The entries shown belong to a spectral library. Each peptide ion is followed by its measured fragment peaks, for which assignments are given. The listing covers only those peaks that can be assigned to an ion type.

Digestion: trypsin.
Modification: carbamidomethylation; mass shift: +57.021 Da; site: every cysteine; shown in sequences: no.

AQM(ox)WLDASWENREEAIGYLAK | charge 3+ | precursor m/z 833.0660
129.102   32 (y1-H2O)
130.086   9 (y1-NH3)
136.076   91 (imm Y)
147.113   42 (y1)
159.092   26 (imm W)
183.076   32 (b2-NH3)
187.071   5 (internal DA)
200.103   100 (b2)
200.138   6 (y2-H2O)
201.123   6 (y2-NH3)
218.150   51 (y2)
283.141   7 (b3-CH4SO)
306.126   20 (internal M(ox)W-CO)
331.233   18 (y3)
334.120   16 (internal M(ox)W)
347.137   46 (b3)
415.198   5 (internal WLD)
447.206   9 (internal M(ox)WL)
494.297   7 (y4)
533.216   9 (b4)
551.318   36 (y5)
632.340   8 (y11++)
735.438   7 (y7)
789.893   7 (y13++)
811.727   7 (precursor-CH4SO+++)
868.932   52 (y15++)
917.936   7 (y16-NH3++)
926.443   98 (y16++)
974.476   7 (y17-NH3++)
982.985   68 (y17++)
1076.028   75 (y18++)
1117.544   26 (y19-CH4SO++)
1118.050   42 (y19-CH4SO++ isotope)
1149.543   55 (y19++)
1167.533   9 (b20-NH3++)
Est. probability: 99%

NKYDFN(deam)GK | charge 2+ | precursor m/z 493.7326
120.081   18 (imm F)
129.102   100 (y1-H2O)
130.086   24 (y1-NH3)
136.076   17 (imm Y)
147.113   32 (y1)
186.124   8 (y2-H2O)
187.108   3 (y2-NH3)
204.134   57 (y2)
225.135   3 (b2-H2O)
226.118   19 (b2-NH3)
243.145   7 (b2)
301.150   3 (y3-H2O)
319.161   23 (y3)
388.194   2 (b3-H2O)
389.182   4 (b3-NH3)
406.209   2 (b3)
436.707   3 (y7++)
448.219   9 (y4-H2O)
466.230   27 (y4)
485.219   4 (precursor-NH3++)
581.257   10 (y5)
726.311   3 (y6-H2O)
744.318   20 (y6)
Est. probability: 99%

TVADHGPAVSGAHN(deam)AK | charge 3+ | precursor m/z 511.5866
110.072   20 (imm H)
129.102   15 (y1-H2O)
130.086   5 (y1-NH3)
147.113   8 (y1)
173.128   100 (a2)
195.088   5 (internal HG)
200.139   4 (y2-H2O)
201.123   18 (b2)
218.150   24 (y2)
225.098   1 (internal DH-CO)
226.118   2 (internal GPA)
235.621   2 (y4++)
253.093   11 (internal DH)
291.138   1 (b6++)
299.650   1 (y6++)
315.165   1 (y3-H2O)
324.130   18 (internal ADH)
333.177   18 (y3)
343.165   10 (y7++)
353.156   8 (internal SGAH)
363.177   2 (internal HGPA)
366.176   2 (b8-H2O++)
375.184   1 (b8++)
381.151   13 (internal ADHG)
452.224   3 (y4-H2O)
470.236   12 (y4)
496.250   4 (y11-H2O++)
524.248   5 (b5)
541.273   4 (y5)
563.257   1 (b6-H2O)
564.776   1 (y12-H2O++)
573.788   9 (y12++)
581.266   7 (b6)
598.294   11 (y6)
631.300   2 (y13++)
649.303   2 (b14-H2O++)
657.815   7 (y14-H2O++)
666.817   15 (y14++)
678.318   2 (b7)
685.324   30 (y7)
716.346   1 (y15++)
721.360   7 (a8)
731.347   5 (b8-H2O)
749.357   23 (b8)
784.394   7 (y8)
848.424   4 (b9)
855.429   4 (y9)
952.481   12 (y10)
991.500   1 (y11-H2O)
1009.507   10 (y11)
1063.515   2 (b12)
Est. probability: 99%